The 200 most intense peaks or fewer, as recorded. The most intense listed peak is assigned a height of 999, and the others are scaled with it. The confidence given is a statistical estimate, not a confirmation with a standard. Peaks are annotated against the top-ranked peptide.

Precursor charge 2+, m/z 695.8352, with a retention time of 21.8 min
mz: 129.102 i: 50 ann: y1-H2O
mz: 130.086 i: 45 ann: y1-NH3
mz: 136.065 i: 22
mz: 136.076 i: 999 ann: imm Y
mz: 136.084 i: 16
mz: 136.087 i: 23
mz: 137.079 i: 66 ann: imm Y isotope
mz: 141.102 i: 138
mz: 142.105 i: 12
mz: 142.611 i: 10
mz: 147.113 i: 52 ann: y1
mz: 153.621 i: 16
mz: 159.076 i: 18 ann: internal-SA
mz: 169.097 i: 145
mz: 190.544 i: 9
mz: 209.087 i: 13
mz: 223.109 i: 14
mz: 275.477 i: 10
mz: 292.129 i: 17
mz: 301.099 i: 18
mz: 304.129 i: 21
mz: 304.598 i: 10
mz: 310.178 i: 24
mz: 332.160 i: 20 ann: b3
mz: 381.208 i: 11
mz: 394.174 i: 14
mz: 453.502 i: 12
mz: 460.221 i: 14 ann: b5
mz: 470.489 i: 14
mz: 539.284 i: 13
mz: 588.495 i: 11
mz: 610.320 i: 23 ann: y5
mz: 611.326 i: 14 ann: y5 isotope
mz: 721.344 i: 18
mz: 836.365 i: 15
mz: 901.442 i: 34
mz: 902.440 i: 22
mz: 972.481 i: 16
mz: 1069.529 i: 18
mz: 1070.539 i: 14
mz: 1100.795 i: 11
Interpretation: FPSAGSAYTYAQK
Estimated confidence: 0.90
Modifications: none
Calculated monoisotopic mass: 1389.6565 Da
Intensity explained: 64%
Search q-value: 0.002
Residues the ladder does not order: F1-S3, A4-G5, S6-Y8, T9-Q12

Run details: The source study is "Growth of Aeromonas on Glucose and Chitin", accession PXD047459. The study's record names Aeromonas bestiarum and Aeromonas rivuli. The sample: strain: DSM 13956; material: culture supernatant (secretome); medium: M9 minimal medium with amorphous chitin 0.5 g/L. Digestion was done with trypsin. MS/MS on Q Exactive HF, fragmentation by HCD.